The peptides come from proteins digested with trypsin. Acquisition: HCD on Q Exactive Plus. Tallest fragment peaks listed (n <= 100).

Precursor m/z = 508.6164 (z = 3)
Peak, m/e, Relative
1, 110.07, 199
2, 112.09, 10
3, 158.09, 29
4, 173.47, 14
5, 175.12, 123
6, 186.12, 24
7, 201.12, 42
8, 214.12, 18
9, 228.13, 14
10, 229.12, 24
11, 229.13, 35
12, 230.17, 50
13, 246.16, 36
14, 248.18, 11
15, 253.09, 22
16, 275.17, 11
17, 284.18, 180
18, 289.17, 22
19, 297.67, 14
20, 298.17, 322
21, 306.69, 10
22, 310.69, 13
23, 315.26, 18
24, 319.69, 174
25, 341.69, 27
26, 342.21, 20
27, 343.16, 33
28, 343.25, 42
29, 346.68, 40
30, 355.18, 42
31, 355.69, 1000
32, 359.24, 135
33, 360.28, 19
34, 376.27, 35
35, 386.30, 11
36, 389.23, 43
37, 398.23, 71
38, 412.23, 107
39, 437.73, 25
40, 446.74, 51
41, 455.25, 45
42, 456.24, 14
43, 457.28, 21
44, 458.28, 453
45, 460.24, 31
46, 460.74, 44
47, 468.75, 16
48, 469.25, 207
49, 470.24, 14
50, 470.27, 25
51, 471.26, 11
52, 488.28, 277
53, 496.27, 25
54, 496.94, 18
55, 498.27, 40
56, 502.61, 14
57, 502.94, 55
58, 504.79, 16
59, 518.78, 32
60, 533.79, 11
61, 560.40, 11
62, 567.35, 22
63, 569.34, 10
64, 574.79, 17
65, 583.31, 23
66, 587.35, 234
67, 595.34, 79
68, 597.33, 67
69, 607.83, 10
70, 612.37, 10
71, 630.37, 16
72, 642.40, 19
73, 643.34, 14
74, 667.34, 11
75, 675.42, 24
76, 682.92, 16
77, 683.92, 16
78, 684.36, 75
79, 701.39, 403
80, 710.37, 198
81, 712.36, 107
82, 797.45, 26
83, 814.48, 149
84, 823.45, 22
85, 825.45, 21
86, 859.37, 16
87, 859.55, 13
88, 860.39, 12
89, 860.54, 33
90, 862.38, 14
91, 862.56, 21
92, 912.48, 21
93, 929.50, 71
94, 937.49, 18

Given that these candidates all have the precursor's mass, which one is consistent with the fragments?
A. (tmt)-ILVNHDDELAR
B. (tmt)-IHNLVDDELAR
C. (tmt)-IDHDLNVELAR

C, namely (tmt)-IDHDLNVELAR. b and y ions matched to peaks: 7 for A, 7 for B and 21 for C.

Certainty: confident, 99%
Identified fragments:
175.12 y1
246.16 y2
359.24 y3
488.28 y4
587.35 y5
701.39 y6
814.48 y7
929.50 y8
533.79 y9^2
343.25 b1
458.28 b2
595.34 b3
298.17 b3^2
710.37 b4
355.69 b4^2
823.45 b5
412.23 b5^2
937.49 b6
469.25 b6^2
518.78 b7^2
583.31 b8^2
158.09 y1-NH3
229.13 y2-NH3
342.21 y3-NH3
470.27 y4-H2O
471.26 y4-NH3
569.34 y5-H2O
684.36 y6-NH3
797.45 y7-NH3
912.48 y8-NH3
289.17 b3-H2O^2
346.68 b4-H2O^2
460.24 b6-H2O^2
460.74 b6-NH3^2
574.79 b8-NH3^2
315.26 a1
567.35 a3
502.61 precursor-H2O^3
502.94 precursor-NH3^3
186.12 NV-CO internal
201.12 DL-CO internal
214.12 NV internal
228.13 LN internal
229.12 DL internal
253.09 DH internal
343.16 DLN internal
456.24 LNVE internal
110.07 imm. H
112.09 imm. R-NH3
230.17 intact tag